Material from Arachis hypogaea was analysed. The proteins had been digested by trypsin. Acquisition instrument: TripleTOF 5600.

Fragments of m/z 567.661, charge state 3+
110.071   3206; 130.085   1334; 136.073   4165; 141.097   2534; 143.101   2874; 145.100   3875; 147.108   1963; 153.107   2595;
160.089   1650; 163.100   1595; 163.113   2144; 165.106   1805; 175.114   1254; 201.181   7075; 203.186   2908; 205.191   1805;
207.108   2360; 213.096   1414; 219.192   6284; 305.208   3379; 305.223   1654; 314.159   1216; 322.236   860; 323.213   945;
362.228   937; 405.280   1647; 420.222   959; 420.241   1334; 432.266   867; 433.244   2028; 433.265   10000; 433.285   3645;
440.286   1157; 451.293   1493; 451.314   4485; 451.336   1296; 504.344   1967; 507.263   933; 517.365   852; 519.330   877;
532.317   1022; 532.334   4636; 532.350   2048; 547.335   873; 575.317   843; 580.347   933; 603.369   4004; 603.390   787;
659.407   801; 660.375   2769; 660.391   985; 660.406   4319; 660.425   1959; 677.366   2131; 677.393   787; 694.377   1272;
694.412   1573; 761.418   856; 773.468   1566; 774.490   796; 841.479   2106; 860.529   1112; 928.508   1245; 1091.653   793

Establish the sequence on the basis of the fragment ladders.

Charge 3+ and m/z 567.661 put the neutral mass of the precursor at 1699.961 Da.

y ladder (C-terminus first), start = water + proton (19.018):
y1 451.314: +432.296 = K(+304.21)
y3 694.412: +243.098 = possibly D + Q, or E + N, or G + W
y4 841.479: +147.067 = F
y5 928.508: +87.029 = S
Remaining mass between the last y ion and MH+: 772.46 = unidentified residues

b ladder from the N-terminus, baseline proton = 1.007:
b1 433.265: +432.258 = Q with the terminal +304.21
b2 532.334: +99.069 = V
b3 603.369: +71.035 = A
b4 660.391: +57.022 = G
b5 773.468: +113.077 = L/I

That gives [iTRAQ8plex]-QVAGLSF(243.098 Da)K[iTRAQ8plex]; these steps do not settle the rest. Each L may be isoleucine.

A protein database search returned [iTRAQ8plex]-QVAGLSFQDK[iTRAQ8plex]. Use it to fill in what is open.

243.098 = QD (calculated 243.086)
The peptide's calculated mass is 1699.972 Da.

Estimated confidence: secure
Peak annotations: y1 at 451.314; y3 at 694.412; y4 at 841.479; y5 at 928.508; b1 at 433.265; b2 at 532.334; b3 at 603.369; b4 at 660.391; b5 at 773.468; b6 at 860.529; y3-17 at 677.366; a1 at 405.280; a2 at 504.344; cleaved tag at 305.208